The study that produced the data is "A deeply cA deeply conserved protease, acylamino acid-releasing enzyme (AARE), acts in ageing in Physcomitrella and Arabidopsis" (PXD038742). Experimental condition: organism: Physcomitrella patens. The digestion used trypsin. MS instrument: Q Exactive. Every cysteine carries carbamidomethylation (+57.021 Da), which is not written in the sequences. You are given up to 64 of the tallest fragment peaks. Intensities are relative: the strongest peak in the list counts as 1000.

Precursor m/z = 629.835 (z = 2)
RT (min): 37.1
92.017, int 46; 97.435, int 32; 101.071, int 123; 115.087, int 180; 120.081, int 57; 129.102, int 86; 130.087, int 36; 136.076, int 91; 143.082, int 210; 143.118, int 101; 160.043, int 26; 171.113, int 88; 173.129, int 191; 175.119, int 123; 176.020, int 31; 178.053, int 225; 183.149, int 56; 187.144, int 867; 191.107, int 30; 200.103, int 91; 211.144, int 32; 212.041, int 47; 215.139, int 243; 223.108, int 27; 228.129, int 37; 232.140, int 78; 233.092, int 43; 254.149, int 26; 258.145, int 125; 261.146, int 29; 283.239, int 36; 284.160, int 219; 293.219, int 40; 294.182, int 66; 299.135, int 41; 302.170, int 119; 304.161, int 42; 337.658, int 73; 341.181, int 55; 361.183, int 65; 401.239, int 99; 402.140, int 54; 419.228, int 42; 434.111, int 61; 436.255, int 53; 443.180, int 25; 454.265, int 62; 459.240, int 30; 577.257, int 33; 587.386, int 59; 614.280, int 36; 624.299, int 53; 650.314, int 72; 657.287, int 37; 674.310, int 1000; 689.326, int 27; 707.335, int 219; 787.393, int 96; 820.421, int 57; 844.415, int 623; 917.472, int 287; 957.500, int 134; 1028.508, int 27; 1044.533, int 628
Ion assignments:
175.119 y1
232.140 y2
361.183 y3
577.257 y5
674.310 y6
337.658 y6++
787.393 y7
844.415 y8
957.500 y9
1044.533 y10
215.139 b2
302.170 b3
657.287 y6-NH3
284.160 b3-H2O
454.265 b5-H2O
187.144 a2
143.118 internal IG-CO
171.113 internal IG
183.149 internal LP-CO
211.144 internal LP
258.145 internal SIG
443.180 internal PSEE
Sequence: TISIGLPSEEGR
Estimated probability: 99%
Formula: C53H91N15O20
Theoretical neutral mass: 1257.6565 Da
Share of listed intensity explained: 61%
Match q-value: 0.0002
From protein: AAA+ ATPase domain-containing protein (LOC112281625, A0A2K1KMS1)
Location: 559-570